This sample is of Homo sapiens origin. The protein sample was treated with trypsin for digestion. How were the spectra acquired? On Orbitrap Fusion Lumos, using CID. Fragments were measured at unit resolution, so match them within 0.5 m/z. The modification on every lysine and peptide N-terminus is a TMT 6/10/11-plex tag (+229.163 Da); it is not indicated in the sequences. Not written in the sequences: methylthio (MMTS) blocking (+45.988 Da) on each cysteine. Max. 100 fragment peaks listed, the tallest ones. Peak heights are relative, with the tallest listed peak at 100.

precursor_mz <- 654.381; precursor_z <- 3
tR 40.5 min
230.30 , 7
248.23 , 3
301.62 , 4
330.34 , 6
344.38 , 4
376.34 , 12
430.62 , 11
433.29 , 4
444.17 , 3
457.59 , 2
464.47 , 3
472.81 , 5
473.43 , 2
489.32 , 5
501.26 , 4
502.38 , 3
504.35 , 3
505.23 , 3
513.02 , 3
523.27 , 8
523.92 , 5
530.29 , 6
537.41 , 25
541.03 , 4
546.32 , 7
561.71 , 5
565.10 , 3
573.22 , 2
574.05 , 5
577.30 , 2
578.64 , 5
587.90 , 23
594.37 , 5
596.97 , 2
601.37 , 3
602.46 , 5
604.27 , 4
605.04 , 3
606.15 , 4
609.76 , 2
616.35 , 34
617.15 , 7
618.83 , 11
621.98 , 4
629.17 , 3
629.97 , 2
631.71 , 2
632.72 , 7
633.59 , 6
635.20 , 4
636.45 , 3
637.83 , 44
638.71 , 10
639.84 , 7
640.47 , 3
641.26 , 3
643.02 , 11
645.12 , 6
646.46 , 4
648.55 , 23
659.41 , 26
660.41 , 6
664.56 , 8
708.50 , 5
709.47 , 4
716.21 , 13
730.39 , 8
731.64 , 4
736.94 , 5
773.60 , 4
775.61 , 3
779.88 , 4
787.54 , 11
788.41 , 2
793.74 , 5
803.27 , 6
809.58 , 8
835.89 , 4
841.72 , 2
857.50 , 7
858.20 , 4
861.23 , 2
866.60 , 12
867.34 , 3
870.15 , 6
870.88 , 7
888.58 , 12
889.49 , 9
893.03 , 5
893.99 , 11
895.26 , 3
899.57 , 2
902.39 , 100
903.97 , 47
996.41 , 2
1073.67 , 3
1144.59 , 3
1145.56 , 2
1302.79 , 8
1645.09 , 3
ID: NGEKGETGAP[Oxidation]GLK (prob. 0.90)
Modifications: oxidation on P10 | Elemental formula: C76[13C]12H148N19[15N]3O27 | Explained intensity: 30% | Bond coverage: 8 of 12 | Neutral mass: 1960.121 Da | Order not shown by the fragments: G2-E3, K4-E6, P10-G11
Fragment ions: 616.35 is b8^2, 659.41 is y4, 537.41 is b6^2, 587.90 is b7^2, 648.55 is precursor-18^3, 716.21 is y10^2, 376.34 is y1, 888.58 is y7, 787.54 is y6, 643.02 is b9-18^2, 809.58 is y12^2, 1302.79 is b9, 530.29 is b3, 660.41 is y4 M+1, 736.94 is b11^2, 489.32 is y2, 344.38 is b1, 1073.67 is b6, 788.41 is y6 M+1